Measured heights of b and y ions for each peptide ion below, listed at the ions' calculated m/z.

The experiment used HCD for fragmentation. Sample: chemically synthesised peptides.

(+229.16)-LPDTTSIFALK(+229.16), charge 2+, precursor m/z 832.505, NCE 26
343.2543 = 100 "b1"
376.2757 = 19 "y1"
489.3598 = 9 "y2"
555.3340 = 35 "b3"
560.3969 = 8 "y3"
656.3817 = 3 "b4"
661.3819 = 11 "y10++"
707.4653 = 11 "y4"
757.4293 = 3 "b5"
820.5494 = 3 "y5"
844.4614 = 2 "b6"
907.5814 = 3 "y6"
957.5454 = 4 "b7"
1008.6291 = 2 "y7"
1104.6139 = 3 "b8"
1109.6768 = 16 "y8"
1175.6510 = 3 "b9"
1288.7350 = 4 "b10"
1321.7565 = 41 "y10"

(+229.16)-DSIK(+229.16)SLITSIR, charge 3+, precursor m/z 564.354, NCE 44
175.1190 = 100 "y1"
288.2030 = 9 "y2"
345.1971 = 45 "b1"
375.2350 = 8 "y3"
432.2292 = 28 "b2"
451.7892 = 22 "b4++"
476.2827 = 15 "y4"
495.3052 = 66 "b5++"
545.3132 = 21 "b3"
551.8472 = 91 "b6++"
573.8740 = 8 "y8++"
589.3668 = 15 "y5"
608.3893 = 31 "b7++"
630.4161 = 7 "y9++"
658.9131 = 16 "b8++"
673.9321 = 31 "y10++"
702.4509 = 17 "y6"
758.9712 = 9 "b10++"
789.4828 = 17 "y7"

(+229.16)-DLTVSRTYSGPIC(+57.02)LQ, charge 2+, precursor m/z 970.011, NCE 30
147.0764 = 23 "y1"
260.1605 = 14 "y2"
345.1971 = 46 "b1"
420.1911 = 16 "y3"
458.2812 = 16 "b2"
559.3289 = 13 "b3"
583.3243 = 3 "b8++"
626.8404 = 4 "b9++"
630.3279 = 6 "y5"
655.3511 = 11 "b10++"
658.3973 = 10 "b4"
687.3494 = 7 "y6"
703.8775 = 10 "b11++"
745.4293 = 5 "b5"
760.4196 = 27 "b12++"
774.3815 = 4 "y7"
840.4349 = 100 "b13++"
896.9769 = 74 "b14++"
901.5305 = 4 "b6"
1002.5781 = 2 "b7"
1038.4924 = 1 "y9"
1165.6415 = 5 "b8"
1194.5936 = 3 "y10"
1252.6735 = 5 "b9"
1281.6256 = 8 "y11"
1309.6949 = 6 "b10"
1380.6940 = 6 "y12"
1481.7417 = 7 "y13"
1519.8318 = 9 "b12"
1594.8258 = 10 "y14"
1679.8624 = 3 "b13"
1792.9465 = 2 "b14"

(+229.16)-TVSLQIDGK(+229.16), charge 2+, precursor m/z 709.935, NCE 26
331.2179 = 20 "b1"
376.2757 = 4 "y1"
430.2863 = 23 "b2"
433.2972 = 100 "y2"
517.3184 = 16 "b3"
548.3242 = 20 "y3"
630.4024 = 18 "b4"
661.4082 = 16 "y4"
758.4610 = 19 "b5"
789.4668 = 19 "y5"
871.5450 = 12 "b6"
902.5508 = 10 "y6"
986.5720 = 67 "b7"
989.5829 = 20 "y7"
1043.5934 = 2 "b8"
1088.6512 = 13 "y8"

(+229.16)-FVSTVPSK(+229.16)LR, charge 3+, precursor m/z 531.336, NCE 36
175.1190 = 49 "y1"
288.2030 = 4 "y2"
323.2341 = 2 "y3++"
366.7501 = 1 "y4++"
377.2386 = 41 "b1"
415.2765 = 48 "y5++"
464.8107 = 10 "y6++"
476.3070 = 30 "b2"
515.3345 = 10 "y7++"
558.8505 = 34 "y8++"
563.3391 = 41 "b3"
608.3848 = 56 "y9++"
652.9026 = 34 "b8++"
664.3867 = 94 "b4"
709.4446 = 32 "b9++"
732.4929 = 8 "y4"
763.4551 = 35 "b5"
829.5457 = 100 "y5"
928.6141 = 13 "y6"
947.5400 = 2 "b7"
1029.6617 = 11 "y7"
1116.6938 = 29 "y8"
1215.7622 = 12 "y9"